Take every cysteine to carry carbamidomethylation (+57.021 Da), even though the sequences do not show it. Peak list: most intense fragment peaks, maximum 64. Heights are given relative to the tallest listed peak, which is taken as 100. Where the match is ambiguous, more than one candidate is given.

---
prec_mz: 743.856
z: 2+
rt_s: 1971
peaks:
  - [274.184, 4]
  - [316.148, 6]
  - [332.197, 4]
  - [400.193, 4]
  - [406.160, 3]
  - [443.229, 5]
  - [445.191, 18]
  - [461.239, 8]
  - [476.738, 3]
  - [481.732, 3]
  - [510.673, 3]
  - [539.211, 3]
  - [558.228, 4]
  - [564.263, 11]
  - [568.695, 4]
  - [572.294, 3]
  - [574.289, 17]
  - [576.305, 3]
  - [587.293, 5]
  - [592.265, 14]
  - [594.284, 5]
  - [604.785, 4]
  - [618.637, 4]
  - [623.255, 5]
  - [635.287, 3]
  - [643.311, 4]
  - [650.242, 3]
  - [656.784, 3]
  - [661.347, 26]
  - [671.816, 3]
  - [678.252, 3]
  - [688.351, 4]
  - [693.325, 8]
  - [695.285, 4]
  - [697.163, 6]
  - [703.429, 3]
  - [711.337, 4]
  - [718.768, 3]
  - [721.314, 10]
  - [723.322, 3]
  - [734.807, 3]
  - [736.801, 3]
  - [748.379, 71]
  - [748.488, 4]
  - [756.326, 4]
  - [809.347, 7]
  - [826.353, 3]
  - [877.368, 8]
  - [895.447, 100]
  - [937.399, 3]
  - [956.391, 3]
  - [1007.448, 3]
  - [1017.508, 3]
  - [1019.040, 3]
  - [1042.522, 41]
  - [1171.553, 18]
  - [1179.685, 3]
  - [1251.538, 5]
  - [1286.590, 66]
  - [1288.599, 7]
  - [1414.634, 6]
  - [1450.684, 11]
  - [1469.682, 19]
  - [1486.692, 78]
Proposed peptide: TVDEFFSSIEGQK, 99%
PTMs: none; Monoisotopic mass: 1485.6987 Da; Intensity explained: 70%; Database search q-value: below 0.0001; Source protein: Ribosome quality control complex subunit 2 (PDIGIT_LOCUS8229, A0A9W4XVX2); Taxon: Periconia digitata; Order not shown by the fragments: S8-I9, G11-K13
Interpreted peaks:
332.197 → y3
461.239 → y4
661.347 → y6
748.379 → y7
895.447 → y8
1042.522 → y9
1171.553 → y10
1286.590 → y11
693.325 → y12²⁺
316.148 → b3
445.191 → b4
592.265 → b5
826.353 → b7
443.229 → y4-H2O
635.287 → y11-NH3²⁺
721.314 → b6-H2O
564.263 → a5
1486.692 → parent
539.211 → DEFF internal

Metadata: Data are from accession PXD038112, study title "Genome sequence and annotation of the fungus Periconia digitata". Source species: Periconia digitata. The sample: strain: Y3 (CNCM I-4278); material: mycelium. The peptides result from digestion with trypsin. The instrument was timsTOF Pro.